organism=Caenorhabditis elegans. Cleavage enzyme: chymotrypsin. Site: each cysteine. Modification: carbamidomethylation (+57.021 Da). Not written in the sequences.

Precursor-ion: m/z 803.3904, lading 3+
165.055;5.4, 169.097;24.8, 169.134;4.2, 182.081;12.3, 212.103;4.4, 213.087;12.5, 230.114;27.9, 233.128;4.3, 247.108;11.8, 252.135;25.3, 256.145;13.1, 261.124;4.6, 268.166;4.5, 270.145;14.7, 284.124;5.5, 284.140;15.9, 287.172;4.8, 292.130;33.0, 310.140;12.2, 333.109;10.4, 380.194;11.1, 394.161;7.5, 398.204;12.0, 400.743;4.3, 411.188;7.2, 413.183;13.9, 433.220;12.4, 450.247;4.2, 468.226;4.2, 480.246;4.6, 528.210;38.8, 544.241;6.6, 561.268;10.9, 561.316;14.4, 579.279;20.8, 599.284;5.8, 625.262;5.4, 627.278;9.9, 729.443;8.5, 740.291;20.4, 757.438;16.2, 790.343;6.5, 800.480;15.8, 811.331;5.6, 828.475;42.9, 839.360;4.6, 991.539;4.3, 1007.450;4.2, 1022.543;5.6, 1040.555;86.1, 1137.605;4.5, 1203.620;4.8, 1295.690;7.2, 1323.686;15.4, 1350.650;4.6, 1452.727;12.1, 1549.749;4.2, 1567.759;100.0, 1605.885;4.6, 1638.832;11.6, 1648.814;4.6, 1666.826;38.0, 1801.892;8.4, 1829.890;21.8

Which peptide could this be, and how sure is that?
{"RFEKPVAPDPWEDVYPATQY": "99%"}

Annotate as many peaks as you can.
182.081: y1, 310.140: y2, 411.188: y3, 579.279: y5, 433.220: b3, 561.316: b4, 757.438: b6, 828.475: b7, 1040.555: b9, 1137.605: b10, 1323.686: b11, 1452.727: b12, 1567.759: b13, 1666.826: b14, 1829.890: b15, 292.130: y2-H2O, 394.161: y3-NH3, 561.268: y5-H2O, 1022.543: b9-H2O, 1549.749: b13-H2O, 1648.814: b14-H2O, 729.443: a6, 800.480: a7, 1295.690: a11, 1638.832: a14, 1801.892: a15, 169.097: internal AP, 212.103: internal TQ-H2O, 213.087: internal PD, 230.114: internal TQ, 233.128: internal YP-CO, 252.135: internal PAT-H2O, 256.145: internal PW-CO, 261.124: internal YP, 268.166: internal PVA, 270.145: internal PAT, 284.124: internal APD, 284.140: internal PW, 398.204: internal PATQ, 413.183: internal PWE, 480.246: internal PVAPD, 528.210: internal DPWE, 625.262: internal PDPWE, 627.278: internal PWEDV, 740.291: internal PDPWED, 790.343: internal PWEDVY

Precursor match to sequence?
Error in ppm: +0.4 (calculated m/z 803.3901).